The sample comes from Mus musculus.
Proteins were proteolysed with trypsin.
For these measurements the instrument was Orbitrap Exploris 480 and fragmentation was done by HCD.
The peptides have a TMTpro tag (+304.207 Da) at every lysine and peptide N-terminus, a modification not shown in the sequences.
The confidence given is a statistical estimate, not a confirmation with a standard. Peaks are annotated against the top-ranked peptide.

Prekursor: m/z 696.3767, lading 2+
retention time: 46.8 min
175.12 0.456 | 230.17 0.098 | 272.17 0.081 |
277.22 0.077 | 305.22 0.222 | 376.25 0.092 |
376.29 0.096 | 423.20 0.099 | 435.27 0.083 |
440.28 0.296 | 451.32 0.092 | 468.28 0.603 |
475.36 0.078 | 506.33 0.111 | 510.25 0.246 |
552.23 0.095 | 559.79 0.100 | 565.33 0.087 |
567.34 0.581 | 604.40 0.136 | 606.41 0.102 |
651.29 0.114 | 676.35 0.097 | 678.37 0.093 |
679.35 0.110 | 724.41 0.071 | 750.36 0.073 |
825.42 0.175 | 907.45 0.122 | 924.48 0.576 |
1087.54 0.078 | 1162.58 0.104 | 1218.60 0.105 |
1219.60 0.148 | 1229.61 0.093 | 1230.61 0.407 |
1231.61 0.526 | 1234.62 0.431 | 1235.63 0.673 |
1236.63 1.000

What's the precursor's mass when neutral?
A neutral mass of 1390.739 Da follows from (m/z − 1.00728) × 2.

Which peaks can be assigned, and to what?
ion	m/z
y1	175.12
intact tag	305.22
EHGV internal	423.20
a1	440.28
b1	468.28
b6++	510.25
PMEHG internal	552.23
b7++	559.79
b2	565.33
y5	567.34
PMEHGV internal	651.29
y6-NH3	679.35
b4	825.42
y8-NH3	907.45
y8	924.48

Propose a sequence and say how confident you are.
YPMEHGVVR
Confidence in the match: 0.99